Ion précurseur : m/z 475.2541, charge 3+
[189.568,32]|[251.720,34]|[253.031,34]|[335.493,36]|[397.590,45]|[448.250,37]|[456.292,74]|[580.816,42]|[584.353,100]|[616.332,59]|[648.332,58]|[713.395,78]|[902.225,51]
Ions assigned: 456.292 (y4), 584.353 (y5), 616.332 (y11-CH4SO++), 648.332 (y11++), 713.395 (y6)
ID: KALNM(+15.99)HEQAPLR (prob. 90%)
Mods: oxidation on M5
Theoretical neutral mass: 1422.7402 Da
Precursor error: +0.2 ppm
Matched intensity: 54%
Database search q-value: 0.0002
Organism: Chlorobaculum tepidum

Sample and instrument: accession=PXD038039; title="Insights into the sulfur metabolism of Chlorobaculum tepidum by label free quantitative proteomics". The sample material stems from Chlorobaculum tepidum TLS. The sample: material: extracellular sulfur globules; time: 20 hours post incubation. The proteins were cleaved with trypsin. The spectra were recorded with HCD fragmentation.